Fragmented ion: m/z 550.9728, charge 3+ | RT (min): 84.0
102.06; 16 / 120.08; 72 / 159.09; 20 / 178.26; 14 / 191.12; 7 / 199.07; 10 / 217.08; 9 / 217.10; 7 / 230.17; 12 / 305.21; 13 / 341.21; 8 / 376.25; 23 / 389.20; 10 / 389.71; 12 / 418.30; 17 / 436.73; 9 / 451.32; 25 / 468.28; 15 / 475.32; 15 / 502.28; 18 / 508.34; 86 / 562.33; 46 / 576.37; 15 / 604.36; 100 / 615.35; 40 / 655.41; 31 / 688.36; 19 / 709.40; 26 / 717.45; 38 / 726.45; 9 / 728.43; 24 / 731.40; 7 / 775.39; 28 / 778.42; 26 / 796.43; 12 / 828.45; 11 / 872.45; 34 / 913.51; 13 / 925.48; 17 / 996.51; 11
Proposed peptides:
1. [+304.2071]-AWFSEAFGK[+304.2071] - very likely
Modified residues: a TMTpro tag on the N-terminus and a TMTpro tag on K9; Molecular formula: C67[13C]14H117N13[15N]4O19; Calculated mass: 1649.9063 Da; Precursor mass error: -5.9 ppm; Explained intensity: 49%; Cleavages seen: 8 of 8; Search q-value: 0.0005; Source protein: Apolipoprotein C-I (Apoc1, P34928); Taxon: Mus musculus
Identified fragments:
Imm-E	102.06
Imm-F	120.08
Imm-W	159.09
int(SE-H2O)	199.07
int(SE)	217.08
intact tag	305.21
b1	376.25
y1	451.32
y2	508.34
b2	562.33
y3	655.41
b3	709.40
y4	726.45
b4-H2O	778.42
b4	796.43
b5	925.48
b6	996.51

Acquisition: Species of origin: Mus musculus. Sample details: material: heart. Protease: trypsin. Setup: Orbitrap Fusion Lumos, HCD.